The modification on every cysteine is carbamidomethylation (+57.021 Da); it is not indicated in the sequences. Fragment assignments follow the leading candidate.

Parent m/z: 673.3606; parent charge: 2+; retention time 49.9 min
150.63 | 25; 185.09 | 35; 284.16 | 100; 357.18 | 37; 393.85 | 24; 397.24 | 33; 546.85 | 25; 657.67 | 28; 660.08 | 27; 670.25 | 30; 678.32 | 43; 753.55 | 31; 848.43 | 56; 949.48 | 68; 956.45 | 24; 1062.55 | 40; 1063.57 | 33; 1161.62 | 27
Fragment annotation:
| m/z | ion |
|---|---|
| 949.48 | y7 |
| 1062.55 | y8 |
| 284.16 | b3 |
| 397.24 | b4 |
Match: VSPLLSTYFYR - possible
Neutral mass: 1344.707 Da

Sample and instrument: Sample details: organism: Escherichia phage; strain: phi315; material: CsCl-purified phage particles; shiga toxin gene: absent. Proteins were cut into peptides with trypsin. Instrument = Orbitrap Fusion Lumos; fragmentation = HCD.